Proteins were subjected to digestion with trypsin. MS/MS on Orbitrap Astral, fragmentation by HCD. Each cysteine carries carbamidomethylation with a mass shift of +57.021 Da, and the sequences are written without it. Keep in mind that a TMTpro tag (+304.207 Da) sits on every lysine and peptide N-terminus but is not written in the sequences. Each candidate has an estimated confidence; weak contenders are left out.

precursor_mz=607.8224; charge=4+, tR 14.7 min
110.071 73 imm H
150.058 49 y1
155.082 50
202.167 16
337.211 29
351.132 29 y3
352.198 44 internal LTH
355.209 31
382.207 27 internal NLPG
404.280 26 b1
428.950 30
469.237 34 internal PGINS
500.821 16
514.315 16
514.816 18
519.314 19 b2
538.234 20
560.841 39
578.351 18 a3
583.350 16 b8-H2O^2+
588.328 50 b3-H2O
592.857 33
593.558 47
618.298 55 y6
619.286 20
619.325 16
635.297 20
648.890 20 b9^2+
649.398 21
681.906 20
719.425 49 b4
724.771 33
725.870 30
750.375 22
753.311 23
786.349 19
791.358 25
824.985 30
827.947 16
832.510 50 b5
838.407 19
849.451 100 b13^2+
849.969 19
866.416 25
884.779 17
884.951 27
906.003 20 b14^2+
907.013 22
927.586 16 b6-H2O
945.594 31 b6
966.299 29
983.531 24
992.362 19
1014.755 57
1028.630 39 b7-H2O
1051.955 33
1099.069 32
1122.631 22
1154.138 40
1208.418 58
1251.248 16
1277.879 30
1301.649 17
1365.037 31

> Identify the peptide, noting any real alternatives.
#1 VDSILLTHIGDDNLPGINSM: 0.99

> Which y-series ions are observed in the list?
y1, y3 and y6.

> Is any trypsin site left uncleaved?
Missed cleavages: none.

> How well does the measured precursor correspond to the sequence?
Calculated m/z: 607.8233; error: -1.4 ppm.

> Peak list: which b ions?
b1, b2, b4, b5, b6, b9, b13 and b14.